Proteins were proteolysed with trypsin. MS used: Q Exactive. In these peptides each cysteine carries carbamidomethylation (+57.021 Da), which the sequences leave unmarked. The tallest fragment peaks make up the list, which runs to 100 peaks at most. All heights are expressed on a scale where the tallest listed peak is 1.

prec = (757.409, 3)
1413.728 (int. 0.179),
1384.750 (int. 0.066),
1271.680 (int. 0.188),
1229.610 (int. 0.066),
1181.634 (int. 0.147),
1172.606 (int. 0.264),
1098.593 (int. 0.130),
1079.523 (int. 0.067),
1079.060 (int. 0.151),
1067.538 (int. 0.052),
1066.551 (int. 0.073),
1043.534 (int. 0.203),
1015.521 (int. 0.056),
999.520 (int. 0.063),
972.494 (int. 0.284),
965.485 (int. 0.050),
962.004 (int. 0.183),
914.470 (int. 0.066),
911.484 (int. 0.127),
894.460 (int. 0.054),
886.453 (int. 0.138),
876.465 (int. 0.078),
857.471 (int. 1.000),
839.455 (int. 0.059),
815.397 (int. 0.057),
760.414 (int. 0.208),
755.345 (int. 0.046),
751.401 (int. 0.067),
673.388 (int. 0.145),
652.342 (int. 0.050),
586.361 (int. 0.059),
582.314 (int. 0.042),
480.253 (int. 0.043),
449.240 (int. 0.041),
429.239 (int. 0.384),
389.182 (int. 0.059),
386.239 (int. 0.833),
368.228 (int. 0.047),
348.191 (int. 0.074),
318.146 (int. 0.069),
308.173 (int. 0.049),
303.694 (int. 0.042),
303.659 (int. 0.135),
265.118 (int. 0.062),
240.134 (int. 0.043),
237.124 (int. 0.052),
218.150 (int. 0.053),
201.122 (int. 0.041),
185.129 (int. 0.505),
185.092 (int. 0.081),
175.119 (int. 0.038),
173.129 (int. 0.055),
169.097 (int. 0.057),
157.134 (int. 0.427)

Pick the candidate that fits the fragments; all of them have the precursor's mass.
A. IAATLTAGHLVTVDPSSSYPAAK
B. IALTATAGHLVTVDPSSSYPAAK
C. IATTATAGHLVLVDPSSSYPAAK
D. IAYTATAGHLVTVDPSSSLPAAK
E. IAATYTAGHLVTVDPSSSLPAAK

D
The b and y ions that match come to 5 for A, 5 for B, 5 for C, 22 for D and 18 for E.

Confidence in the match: very strong, 99%
Explained peaks:
a2+ 157.134
int. PA 169.097
int. PS 185.092
b2+ 185.129
y2-NH3+ 201.122
y2+ 218.150
int. YT-CO 237.124
int. PAA 240.134
int. YT 265.118
int. GHL 308.173
b3+ 348.191
y4-H2O+ 368.228
y4+ 386.239
y9++ 429.239
b4+ 449.240
y6+ 586.361
y7+ 673.388
parent-H2O+++ 751.401
y8+ 760.414
y9-H2O+ 839.455
y9+ 857.471
b9+ 886.453
y19++ 911.484
y20++ 962.004
y10+ 972.494
b10+ 999.520
y21++ 1043.534
y22++ 1079.060
b11+ 1098.593
y12+ 1172.606
b12-H2O+ 1181.634
y13+ 1271.680
y14+ 1384.750
b14+ 1413.728